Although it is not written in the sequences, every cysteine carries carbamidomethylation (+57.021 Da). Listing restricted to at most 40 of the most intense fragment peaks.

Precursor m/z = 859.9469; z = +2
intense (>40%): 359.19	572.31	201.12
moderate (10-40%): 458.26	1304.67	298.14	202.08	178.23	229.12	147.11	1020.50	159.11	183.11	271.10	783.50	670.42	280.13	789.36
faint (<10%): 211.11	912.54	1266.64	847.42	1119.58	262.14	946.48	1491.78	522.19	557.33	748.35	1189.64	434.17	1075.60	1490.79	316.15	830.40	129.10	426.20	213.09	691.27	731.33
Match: EVSVDNYEILVVPDK
Assignment confidence: 99%
Modifications: none | Theoretical neutral mass: 1717.8774 Da | Precursor mass error: +1.1 ppm | Bond coverage: 13 of 14 | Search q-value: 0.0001 | Species: Trichoplusia ni | Stretches of unproven order: E1-V2
Annotation: y1-H2O (129.10), y1 (147.11), a2 (201.12), b2-H2O (211.11), int PD (213.09), b2 (229.12), y2 (262.14), b3-H2O (298.14), b3 (316.15), y3 (359.19), y4 (458.26), int DNYE (522.19), y5 (557.33), y6 (670.42), y7 (783.50), b7-H2O (789.36), y8 (912.54), y9 (1075.60), y10 (1189.64), y11 (1304.67), y13 (1490.79)

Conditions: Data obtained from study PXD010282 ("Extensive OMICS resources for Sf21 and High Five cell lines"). Organisms in this study: Spodoptera frugiperda and Trichoplusia ni. Sample details: strain: High Five; material: cells; extract: tryptic peptides, high pH reversed-phase prefractionated; method: MaxQuant Andromeda peak list, HCD FTMS. The sample was digested using trypsin. Peaks come from MaxQuant's processed lists, in which most multiply charged fragments are given as 1+.